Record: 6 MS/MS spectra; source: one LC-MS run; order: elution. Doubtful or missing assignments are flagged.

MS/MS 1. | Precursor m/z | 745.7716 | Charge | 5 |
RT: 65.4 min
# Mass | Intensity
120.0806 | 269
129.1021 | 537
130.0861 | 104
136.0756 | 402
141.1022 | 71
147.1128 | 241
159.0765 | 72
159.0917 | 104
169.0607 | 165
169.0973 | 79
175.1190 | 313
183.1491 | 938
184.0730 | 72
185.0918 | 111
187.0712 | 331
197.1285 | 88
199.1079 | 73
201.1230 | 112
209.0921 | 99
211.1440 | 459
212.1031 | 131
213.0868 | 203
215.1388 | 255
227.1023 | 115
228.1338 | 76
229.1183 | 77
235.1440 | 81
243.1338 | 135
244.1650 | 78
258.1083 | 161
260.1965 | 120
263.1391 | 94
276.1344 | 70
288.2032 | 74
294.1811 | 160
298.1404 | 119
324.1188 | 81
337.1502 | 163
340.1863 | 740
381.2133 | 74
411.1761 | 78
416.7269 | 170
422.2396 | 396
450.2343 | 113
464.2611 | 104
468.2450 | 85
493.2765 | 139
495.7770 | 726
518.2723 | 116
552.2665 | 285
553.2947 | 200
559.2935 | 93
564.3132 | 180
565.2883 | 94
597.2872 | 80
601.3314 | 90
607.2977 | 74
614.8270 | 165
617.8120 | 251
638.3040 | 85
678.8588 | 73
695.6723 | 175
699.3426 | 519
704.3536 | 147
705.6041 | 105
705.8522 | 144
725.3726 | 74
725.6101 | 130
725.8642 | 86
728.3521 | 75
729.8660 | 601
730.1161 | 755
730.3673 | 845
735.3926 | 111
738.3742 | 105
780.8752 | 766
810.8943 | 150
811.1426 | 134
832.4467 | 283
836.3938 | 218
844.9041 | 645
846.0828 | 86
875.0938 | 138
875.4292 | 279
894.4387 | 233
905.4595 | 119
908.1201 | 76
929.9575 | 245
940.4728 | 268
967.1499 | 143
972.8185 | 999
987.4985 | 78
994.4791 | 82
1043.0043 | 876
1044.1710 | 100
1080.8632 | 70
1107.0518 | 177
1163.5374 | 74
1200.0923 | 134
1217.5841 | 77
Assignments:
120.0806,imm F
136.0756,imm Y
141.1022,int AP-28
159.0765,a2
159.0917,imm W
169.0607,b2-18
169.0973,int AP
175.1190,y1
183.1491,int PI-28
185.0918,int PD-28
187.0712,b2
197.1285,int PV
199.1079,int EP-28
209.0921,int EP-18
211.1440,int PI
213.0868,int PD
215.1388,int IE-28
227.1023,int EP
228.1338,int VQ
243.1338,int IE
258.1083,b3
294.1811,int PPV
298.1404,int PEA
337.1502,b4-18
340.1863,int PIE
381.2133,int PPVS
411.1761,int SHW
450.2343,b5-18
464.2611,y4
468.2450,b5
495.7770,y9^2
518.2723,int PPVSH
552.2665,int PIEPD
553.2947,y10^2
597.2872,b6
607.2977,int PVSHW
617.8120,y11^2
695.6723,y18^3
699.3426,y12^2
704.3536,int PPVSHW
735.3926,int PVSHWK
738.3742,y19^3
780.8752,y13^2
836.3938,y14-17^2
844.9041,y14^2
846.0828,y21^3
875.0938,y22^3
875.4292,y22^3 iso1
894.4387,y15^2
908.1201,y23^3
929.9575,y16^2
940.4728,y24^3
972.8185,y25^3
994.4791,y17^2
1043.0043,y18^2
1107.0518,y19^2
1200.0923,y20^2
1217.5841,y11-17
Proposed peptide: EGAPIEPDPPVSHWKPEAVQYYEDGARIEAAFR
Conf.: 99%
Mods: none | Organism: Homo sapiens

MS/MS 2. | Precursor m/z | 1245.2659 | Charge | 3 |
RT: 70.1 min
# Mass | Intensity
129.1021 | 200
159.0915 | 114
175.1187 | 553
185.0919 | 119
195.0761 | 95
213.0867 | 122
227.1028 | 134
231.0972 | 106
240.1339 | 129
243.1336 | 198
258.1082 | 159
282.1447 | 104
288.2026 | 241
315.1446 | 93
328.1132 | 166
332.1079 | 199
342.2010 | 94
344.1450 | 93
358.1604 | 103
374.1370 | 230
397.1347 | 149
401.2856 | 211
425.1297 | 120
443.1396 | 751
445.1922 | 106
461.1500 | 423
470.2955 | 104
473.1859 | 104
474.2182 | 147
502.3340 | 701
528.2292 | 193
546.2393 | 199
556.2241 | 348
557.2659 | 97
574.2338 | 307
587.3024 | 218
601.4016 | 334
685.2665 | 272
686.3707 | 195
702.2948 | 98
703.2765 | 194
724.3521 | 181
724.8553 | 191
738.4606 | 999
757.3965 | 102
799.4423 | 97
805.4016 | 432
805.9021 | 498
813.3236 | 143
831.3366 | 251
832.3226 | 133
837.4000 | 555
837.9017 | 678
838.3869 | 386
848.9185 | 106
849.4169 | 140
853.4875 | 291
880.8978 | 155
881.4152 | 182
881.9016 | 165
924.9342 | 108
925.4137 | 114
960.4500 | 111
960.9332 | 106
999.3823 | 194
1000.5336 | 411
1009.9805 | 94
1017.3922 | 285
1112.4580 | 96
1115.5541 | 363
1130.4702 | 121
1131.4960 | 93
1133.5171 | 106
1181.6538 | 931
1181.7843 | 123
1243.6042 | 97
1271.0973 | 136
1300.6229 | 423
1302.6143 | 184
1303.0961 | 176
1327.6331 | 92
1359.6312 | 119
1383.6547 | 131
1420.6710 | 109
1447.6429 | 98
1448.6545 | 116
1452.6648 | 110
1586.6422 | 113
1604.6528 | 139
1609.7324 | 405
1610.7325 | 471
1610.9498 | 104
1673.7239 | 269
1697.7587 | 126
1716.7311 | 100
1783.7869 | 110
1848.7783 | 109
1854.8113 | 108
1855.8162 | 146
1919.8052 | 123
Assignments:
159.0915,imm W
175.1187,y1
213.0867,b2-18
231.0972,b2
288.2026,y2
328.1132,b3-18
332.1079,int TDD
342.2010,int ELV
344.1450,int DDL
358.1604,int DLE
374.1370,int PEM[+15.9949]
401.2856,y3
443.1396,b4-18
445.1922,int TDDL
461.1500,b4
470.2955,int KELV
473.1859,int DDLE
474.2182,int SEKE
502.3340,y4
546.2393,a5
556.2241,b5-18
574.2338,b5
601.4016,y5
685.2665,b6-18
703.2765,b6
724.3521,y12^2
724.8553,y12^2 iso1
738.4606,y6
805.4016,y14-64^2
805.9021,y14-64^2 iso1
813.3236,b7-18
831.3366,b7
837.4000,y14^2
837.9017,y14^2 iso1
853.4875,y7
Proposed peptide: ETDDLEQWISEKELVASSPEM[+15.9949]GQDFDHVTLLR
Conf.: 90%
Mods: oxidation on M21 | Organism: Homo sapiens

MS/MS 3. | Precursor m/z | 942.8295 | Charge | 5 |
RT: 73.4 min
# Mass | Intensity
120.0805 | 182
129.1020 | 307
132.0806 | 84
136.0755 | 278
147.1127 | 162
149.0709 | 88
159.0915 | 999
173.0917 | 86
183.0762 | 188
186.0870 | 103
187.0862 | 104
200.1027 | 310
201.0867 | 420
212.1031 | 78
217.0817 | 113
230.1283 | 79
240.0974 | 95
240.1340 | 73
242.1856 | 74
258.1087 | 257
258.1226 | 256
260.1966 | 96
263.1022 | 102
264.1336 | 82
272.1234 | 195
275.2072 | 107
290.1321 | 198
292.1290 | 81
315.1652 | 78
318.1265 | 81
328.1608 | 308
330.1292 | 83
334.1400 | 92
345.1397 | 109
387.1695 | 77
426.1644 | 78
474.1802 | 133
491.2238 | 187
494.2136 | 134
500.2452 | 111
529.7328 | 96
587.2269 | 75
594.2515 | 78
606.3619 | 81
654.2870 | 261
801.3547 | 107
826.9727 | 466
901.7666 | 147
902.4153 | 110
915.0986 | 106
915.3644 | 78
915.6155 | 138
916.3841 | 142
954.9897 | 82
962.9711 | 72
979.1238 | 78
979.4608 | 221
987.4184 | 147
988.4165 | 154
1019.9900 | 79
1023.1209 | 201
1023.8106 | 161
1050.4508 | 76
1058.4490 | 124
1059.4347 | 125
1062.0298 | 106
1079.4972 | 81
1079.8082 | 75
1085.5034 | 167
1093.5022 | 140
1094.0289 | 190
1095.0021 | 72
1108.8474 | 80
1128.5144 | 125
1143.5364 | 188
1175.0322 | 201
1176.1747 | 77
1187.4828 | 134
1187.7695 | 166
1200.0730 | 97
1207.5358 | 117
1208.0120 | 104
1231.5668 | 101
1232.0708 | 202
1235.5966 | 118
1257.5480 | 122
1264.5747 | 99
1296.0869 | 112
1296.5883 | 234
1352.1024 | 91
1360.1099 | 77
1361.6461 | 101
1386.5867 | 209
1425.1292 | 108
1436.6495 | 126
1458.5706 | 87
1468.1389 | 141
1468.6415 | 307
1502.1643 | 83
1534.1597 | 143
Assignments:
120.0805,imm F
129.1020,y1-18
136.0755,imm Y
147.1127,y1
159.0915,imm W
183.0762,b2-17
200.1027,b2
258.1087,int DAA
272.1234,int AAE
275.2072,y2
315.1652,int AKD
328.1608,b3
330.1292,int EAE
334.1400,int FDA
345.1397,int SEQ
426.1644,int YFD
474.1802,int SEQE
491.2238,b4
606.3619,y5
654.2870,b5
801.3547,b6
916.3841,b7
979.1238,y25^3
979.4608,y25^3 iso1
987.4184,b8
988.4165,b8 iso1
1058.4490,b9
Proposed peptide: AQQYYFDAAEAEAWMSEQELYMM[+15.9949]SEEKAKDEQSAVSMLKK
Conf.: 30%
Next best: AQQYYFDAAEAEAWMSEQELYM[+15.9949]MSEEKAKDEQSAVSMLKK (30%); AQQYYFDAAEAEAWM[+15.9949]SEQELYMMSEEKAKDEQSAVSMLKK (25%)
The fragments leave the site open.
Organism: Homo sapiens

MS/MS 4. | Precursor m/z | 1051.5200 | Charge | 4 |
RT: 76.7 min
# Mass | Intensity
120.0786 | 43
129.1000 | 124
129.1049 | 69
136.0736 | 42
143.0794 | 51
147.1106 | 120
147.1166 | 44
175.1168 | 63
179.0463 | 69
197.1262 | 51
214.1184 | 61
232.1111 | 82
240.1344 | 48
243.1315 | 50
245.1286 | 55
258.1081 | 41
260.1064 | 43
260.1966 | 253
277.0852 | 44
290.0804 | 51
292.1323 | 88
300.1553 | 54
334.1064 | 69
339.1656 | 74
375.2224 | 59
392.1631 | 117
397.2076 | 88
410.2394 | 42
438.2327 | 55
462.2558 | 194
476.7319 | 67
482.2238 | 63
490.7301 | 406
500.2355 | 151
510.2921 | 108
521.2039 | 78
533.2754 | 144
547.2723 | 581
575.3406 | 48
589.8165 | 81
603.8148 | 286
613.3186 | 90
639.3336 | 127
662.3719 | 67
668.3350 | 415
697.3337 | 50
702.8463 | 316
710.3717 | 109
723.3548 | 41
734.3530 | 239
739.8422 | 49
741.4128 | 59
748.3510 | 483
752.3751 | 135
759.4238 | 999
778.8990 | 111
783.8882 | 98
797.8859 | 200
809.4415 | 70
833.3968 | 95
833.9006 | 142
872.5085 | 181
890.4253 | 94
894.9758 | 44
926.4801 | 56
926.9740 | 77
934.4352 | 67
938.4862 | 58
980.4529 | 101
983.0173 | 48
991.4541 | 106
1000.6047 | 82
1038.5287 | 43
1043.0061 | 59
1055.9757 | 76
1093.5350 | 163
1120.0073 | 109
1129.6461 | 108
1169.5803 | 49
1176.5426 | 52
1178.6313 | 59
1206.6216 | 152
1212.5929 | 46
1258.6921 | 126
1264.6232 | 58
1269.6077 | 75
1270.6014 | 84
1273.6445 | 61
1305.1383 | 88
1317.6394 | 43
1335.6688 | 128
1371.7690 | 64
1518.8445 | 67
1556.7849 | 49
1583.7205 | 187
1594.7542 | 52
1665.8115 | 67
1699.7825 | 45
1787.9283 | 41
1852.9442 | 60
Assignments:
120.0786,imm F
143.0794,b2
147.1106,y1
214.1184,b3
232.1111,int C[+57.0215]V-28
243.1315,int EL
258.1081,int QE
260.1064,int C[+57.0215]V
260.1966,y2
277.0852,int EM[+15.9949]
290.0804,int EC[+57.0215]
300.1553,int LGE
334.1064,int GEM[+15.9949]
375.2224,y3
462.2558,y4
482.2238,b9-17^2
490.7301,b9^2
500.2355,int PSISD
547.2723,b10^2
575.3406,y5
603.8148,b11^2
613.3186,int PSISDL
662.3719,y6
668.3350,b12^2
723.3548,b7
739.8422,b13-17^2
741.4128,y7-18
748.3510,b13^2
759.4238,y7
797.8859,b14^2
833.3968,b15^2
833.9006,b15^2 iso1
872.5085,y8
890.4253,b16^2
926.4801,y16^2
926.9740,y16^2 iso1
980.4529,b9
983.0173,y17^2
991.4541,b18^2
1000.6047,y9
1038.5287,y18-17^2
1055.9757,b19^2
1093.5350,b10
1120.0073,b20^2
1129.6461,y10
1176.5426,b21^2
1178.6313,a11
1206.6216,b11
1212.5929,y21^2
1258.6921,y11
1269.6077,y22^2
1305.1383,y23^2
1317.6394,b12-18
1335.6688,b12
1371.7690,y12
1518.8445,y13
1594.7542,b14
1665.8115,b15
Proposed peptide: AAATDHRQELIEC[+57.0215]VANSDEQLGEM[+15.9949]FLEEKIPSISDLK
Conf.: 99%
Mods: carbamidomethylation on C13 and oxidation on M24 | Organism: Homo sapiens

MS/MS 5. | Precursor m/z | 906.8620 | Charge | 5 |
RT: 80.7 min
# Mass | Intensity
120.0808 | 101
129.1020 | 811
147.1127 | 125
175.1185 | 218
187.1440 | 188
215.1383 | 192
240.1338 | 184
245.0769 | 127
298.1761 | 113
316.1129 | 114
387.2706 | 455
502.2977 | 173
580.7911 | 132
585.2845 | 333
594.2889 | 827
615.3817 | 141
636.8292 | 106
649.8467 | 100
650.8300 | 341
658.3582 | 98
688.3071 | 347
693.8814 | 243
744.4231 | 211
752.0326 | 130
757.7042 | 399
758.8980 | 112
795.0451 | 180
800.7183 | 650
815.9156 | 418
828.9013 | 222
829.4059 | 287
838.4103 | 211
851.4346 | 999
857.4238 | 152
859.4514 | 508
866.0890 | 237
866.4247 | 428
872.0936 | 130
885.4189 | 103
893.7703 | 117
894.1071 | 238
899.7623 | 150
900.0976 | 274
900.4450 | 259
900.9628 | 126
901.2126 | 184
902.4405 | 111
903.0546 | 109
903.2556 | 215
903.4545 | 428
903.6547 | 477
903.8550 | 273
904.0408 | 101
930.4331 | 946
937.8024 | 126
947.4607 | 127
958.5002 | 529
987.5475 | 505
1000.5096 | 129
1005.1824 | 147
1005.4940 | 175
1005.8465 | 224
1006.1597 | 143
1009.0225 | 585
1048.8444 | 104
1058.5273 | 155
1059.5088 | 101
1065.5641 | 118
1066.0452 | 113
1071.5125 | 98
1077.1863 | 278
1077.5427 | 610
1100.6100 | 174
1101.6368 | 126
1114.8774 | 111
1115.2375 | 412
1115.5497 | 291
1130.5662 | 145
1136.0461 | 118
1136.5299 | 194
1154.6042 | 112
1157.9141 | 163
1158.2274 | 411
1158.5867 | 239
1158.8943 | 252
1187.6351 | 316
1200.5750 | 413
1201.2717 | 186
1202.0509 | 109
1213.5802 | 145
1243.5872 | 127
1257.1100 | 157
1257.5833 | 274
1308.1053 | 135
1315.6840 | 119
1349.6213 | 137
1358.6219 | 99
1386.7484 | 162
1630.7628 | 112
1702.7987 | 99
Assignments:
175.1185,y1
187.1440,int LT-28
215.1383,int LT
245.0769,int DE
316.1129,int ADE
387.2706,y3
502.2977,y4
585.2845,b9-18^2
594.2889,b9^2
615.3817,y5
649.8467,y11-17^2
650.8300,b10^2
658.3582,y11^2
688.3071,b5
693.8814,y12^2
744.4231,y6
757.7042,b18^3
800.7183,b19^3
815.9156,y14^2
838.4103,b20^3
851.4346,y15^2
859.4514,y7
872.0936,b21^3
902.4405,a7
903.0546,precursor-18^5
903.2556,precursor-17^5
903.4545,precursor-17^5 iso1
903.6547,precursor-17^5 iso2
903.8550,precursor-17^5 iso3
930.4331,b7
958.5002,y17^2
987.5475,y8
1000.5096,y18-17^2
1005.1824,y26^3
1005.4940,b25^3
1009.0225,y18^2
1058.5273,b8
1065.5641,y19^2
1114.8774,b28^3
1136.0461,b18^2
1157.9141,y30^3
1200.5750,b19^2
1257.1100,b20^2
1386.7484,y12
Proposed peptide: IRC[+57.0215]EELEKEISELRQQNDELTTLADEAQSLKDEIDVLR isolated at M+1
Conf.: 90%
Mods: carbamidomethylation on C3 | Organism: Homo sapiens

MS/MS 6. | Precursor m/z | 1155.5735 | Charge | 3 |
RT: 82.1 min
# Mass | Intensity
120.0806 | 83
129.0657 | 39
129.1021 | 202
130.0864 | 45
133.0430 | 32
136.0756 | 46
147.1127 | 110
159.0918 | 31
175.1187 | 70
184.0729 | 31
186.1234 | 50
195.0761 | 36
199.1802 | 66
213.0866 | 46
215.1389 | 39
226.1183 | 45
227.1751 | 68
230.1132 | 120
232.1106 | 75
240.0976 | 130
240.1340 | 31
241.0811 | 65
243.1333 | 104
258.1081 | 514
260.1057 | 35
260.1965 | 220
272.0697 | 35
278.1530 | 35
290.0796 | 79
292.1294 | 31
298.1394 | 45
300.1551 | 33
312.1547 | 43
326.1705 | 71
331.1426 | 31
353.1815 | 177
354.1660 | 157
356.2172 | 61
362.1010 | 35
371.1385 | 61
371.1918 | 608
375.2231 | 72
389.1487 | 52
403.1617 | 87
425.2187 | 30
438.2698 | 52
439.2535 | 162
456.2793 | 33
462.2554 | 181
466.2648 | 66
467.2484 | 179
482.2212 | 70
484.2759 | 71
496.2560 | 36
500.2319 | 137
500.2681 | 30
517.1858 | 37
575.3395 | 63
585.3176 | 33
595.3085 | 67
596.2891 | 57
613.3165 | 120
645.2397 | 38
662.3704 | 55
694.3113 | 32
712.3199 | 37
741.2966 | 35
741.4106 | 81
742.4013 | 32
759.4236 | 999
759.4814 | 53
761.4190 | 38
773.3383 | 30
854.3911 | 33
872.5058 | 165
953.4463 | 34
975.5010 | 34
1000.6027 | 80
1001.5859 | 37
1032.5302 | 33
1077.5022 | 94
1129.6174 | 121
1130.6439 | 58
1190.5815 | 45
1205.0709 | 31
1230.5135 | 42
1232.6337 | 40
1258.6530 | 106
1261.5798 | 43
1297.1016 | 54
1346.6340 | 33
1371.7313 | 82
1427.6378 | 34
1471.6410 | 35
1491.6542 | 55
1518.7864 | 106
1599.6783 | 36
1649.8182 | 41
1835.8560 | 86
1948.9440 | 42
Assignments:
120.0806,imm F
129.1021,y1-18
130.0864,y1-17
133.0430,imm C(cam)
147.1127,y1
199.1802,int LI-28
215.1389,int EL-28
227.1751,int LI
230.1132,a2
232.1106,int C[+57.0215]V-28
240.0976,b2-18
241.0811,b2-17
243.1333,int EL
258.1081,b2
260.1057,int C[+57.0215]V
260.1965,y2
272.0697,int EC[+57.0215]-18
290.0796,int EC[+57.0215]
300.1551,int LGE
331.1426,int C[+57.0215]VA
353.1815,b3-18
354.1660,b3-17
356.2172,int ELI
371.1385,int EC[+57.0215]V-18
371.1918,b3
375.2231,y3
389.1487,int EC[+57.0215]V
403.1617,int IEC[+57.0215]
456.2793,a4
462.2554,y4
466.2648,b4-18
467.2484,b4-17
484.2759,b4
500.2319,int PSISD
500.2681,int LEEK
575.3395,y5
595.3085,b5-18
596.2891,b5-17
613.3165,b5
662.3704,y6
741.4106,y7-18
742.4013,y7-17
759.4236,y7
872.5058,y8
1000.6027,y9
1297.1016,b22^2
Proposed peptide: QELIEC[+57.0215]VANSDEQLGEMFLEEKIPSISDLK
Conf.: 90%
Mods: carbamidomethylation on C6 | Organism: Homo sapiens

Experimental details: Species sampled: Homo sapiens. The sample: clinical group: histologically normal; time: fetal; material: liver; extract: basic reversed-phase peptide fractionation; method: basic reversed-phase fractionation, LTQ Orbitrap Elite; fraction: 07. Digestion protease: trypsin. Method used for fragmentation: HCD.